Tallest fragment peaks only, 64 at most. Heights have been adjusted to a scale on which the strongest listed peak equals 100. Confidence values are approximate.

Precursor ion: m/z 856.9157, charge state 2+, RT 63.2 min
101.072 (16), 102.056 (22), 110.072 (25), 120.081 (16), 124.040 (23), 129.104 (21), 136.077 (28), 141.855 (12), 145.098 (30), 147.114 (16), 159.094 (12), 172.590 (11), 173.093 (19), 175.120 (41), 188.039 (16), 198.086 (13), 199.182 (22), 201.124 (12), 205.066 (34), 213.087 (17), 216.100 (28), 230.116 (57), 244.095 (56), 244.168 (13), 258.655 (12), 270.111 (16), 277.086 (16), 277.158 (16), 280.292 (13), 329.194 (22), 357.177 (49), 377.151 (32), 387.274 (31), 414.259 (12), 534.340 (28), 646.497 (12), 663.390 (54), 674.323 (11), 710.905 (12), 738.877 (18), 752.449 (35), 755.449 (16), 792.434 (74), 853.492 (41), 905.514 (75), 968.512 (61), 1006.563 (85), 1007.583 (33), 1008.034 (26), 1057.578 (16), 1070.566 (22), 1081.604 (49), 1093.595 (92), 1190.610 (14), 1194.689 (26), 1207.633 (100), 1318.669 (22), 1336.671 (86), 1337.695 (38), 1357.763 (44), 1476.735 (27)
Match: TAGM[Oxidation]ENSTLEEFLVR (0.99)
Formula: C72H117N19O27S
Calculated mass: 1711.8087 Da
Backbone bonds with an ion: 12 of 14
Precursor neutral mass: 1711.817 Da
Order not shown by the fragments: T1-A2, L13-V14
Interpreted peaks: 1207.63: y10, 1093.60: y9, 1336.67: y11, 1006.56: y8, 905.51: y7, 792.43: y6, 230.12: b3, 663.39: y5, 175.12: y1, 205.07: internal GM[Oxidation], 377.15: b4, 387.27: y3, 145.10: a2, 534.34: y4, 1476.74: y13-CH4SO, 1318.67: y11-H2O, 102.06: E immonium, 173.09: b2, 277.09: internal M[Oxidation]E, 120.08: F immonium, 1190.61: y10-NH3
Looks chimeric with: NEIYLIDTPGIGVPGR/2 at m/z 857.47, with 244.10: b2, 329.19: y3, 357.18: b3, 752.45: y8, 853.49: y9, 1081.60: y11, 1194.69: y12, 1357.76: y13

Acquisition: Sampled organism(s): Saccharomyces cerevisiae. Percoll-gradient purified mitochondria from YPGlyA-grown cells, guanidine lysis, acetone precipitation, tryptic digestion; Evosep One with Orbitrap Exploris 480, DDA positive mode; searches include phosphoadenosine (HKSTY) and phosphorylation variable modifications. Recorded for this sample: material: mitochondria; genotype: fmp40 deletion; method: Orbitrap Exploris 480, DDA positive mode. Proteolysis: trypsin. The peptide ions were fragmented by HCD.